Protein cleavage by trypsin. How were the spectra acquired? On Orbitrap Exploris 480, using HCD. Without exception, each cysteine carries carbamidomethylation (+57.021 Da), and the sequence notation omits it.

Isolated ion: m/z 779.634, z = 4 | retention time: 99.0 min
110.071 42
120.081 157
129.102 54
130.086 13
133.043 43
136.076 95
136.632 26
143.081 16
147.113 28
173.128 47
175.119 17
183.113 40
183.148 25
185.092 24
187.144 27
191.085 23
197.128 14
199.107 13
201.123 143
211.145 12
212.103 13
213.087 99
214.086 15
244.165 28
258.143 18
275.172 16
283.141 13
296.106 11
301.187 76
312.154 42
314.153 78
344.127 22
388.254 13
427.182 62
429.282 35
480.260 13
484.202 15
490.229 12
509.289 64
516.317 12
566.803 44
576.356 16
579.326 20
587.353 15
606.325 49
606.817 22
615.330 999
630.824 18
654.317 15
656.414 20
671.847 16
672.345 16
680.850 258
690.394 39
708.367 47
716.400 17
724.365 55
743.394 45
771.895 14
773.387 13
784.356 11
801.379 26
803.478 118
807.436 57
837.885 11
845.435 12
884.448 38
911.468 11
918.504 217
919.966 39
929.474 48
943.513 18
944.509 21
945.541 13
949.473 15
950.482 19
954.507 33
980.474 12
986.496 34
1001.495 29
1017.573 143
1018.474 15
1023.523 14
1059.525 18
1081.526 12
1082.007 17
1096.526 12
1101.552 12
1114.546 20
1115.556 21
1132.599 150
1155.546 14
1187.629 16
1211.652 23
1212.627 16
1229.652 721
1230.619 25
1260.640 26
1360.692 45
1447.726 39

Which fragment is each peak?
- F immonium, 120.081
- Y immonium, 136.076
- b7, 807.436
- y1-H2O, 129.102
- b6, 708.367
- C(cam) immonium, 133.043
- H immonium, 110.071
- y17(2+), 919.966
- y16(2+), 884.448
- b8, 954.507
- y18(2+), 1001.495
- y1, 147.113
- a2, 187.144
- y9, 944.509
- b9 13C, 1115.556
- b9, 1114.546
- b5, 579.326
- y10, 1059.525
- y2-NH3, 258.143
- y7, 716.400
- y11, 1187.629
- y2, 275.172
- y6, 587.353
- b2-H2O, 197.128
- y3, 388.254
- b4, 480.260
- y1-NH3, 130.086
- y19(2+), 1081.526
- y8, 845.435
- y5, 516.317
- b9-H2O, 1096.526
- y17-NH3(2+), 911.468

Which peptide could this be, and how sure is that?
TIQHVEVFCYASQDLHKDVEEAGALQK
Estimated probability: 0.99

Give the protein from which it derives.
Rab proteins geranylgeranyltransferase component A 1 (Chm, Q9QXG2), residues 94 to 120.